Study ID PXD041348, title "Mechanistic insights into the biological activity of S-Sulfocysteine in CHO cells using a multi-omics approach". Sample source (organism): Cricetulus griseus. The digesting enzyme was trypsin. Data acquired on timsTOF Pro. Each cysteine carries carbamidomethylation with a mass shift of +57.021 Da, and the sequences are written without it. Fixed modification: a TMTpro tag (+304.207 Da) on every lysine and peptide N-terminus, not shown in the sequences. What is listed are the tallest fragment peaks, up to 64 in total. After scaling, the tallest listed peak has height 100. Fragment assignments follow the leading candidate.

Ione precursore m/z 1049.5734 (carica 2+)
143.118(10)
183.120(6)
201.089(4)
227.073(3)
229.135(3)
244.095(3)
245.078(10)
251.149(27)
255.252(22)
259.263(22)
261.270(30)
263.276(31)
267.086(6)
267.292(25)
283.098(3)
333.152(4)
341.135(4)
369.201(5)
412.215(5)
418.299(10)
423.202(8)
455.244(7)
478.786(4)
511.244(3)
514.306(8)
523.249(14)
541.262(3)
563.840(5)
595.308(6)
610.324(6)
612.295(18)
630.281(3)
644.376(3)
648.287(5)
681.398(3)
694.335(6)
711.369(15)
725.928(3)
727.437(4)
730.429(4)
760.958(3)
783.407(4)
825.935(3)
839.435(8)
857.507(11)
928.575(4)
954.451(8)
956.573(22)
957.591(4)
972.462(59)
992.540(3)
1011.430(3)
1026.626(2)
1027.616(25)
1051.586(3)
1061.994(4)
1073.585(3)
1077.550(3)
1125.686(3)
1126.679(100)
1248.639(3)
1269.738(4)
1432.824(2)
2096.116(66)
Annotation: {"244.095": "y(2)-H2O", "245.078": "y(2)-NH3", "418.299": "b(1)", "541.262": "int(PNLSE)", "610.324": "int(PENVVA)", "612.295": "int(PNLSEA)", "630.281": "y(6)-H2O", "648.287": "y(6)", "857.507": "b(5)", "928.575": "a(6)", "954.451": "y(9)-H2O", "956.573": "b(6)", "972.462": "y(9)", "1027.616": "b(7)", "1126.679": "b(8)"}
Possible identities:
1. LPENVVAVPNLSEAVQD: 0.90
Modifications: only the fixed ones
Elemental formula: C86[13C]7H153N21[15N]2O31
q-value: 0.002
Observed mass: 2097.132 Da
Peptide ends: one end was not made by the enzyme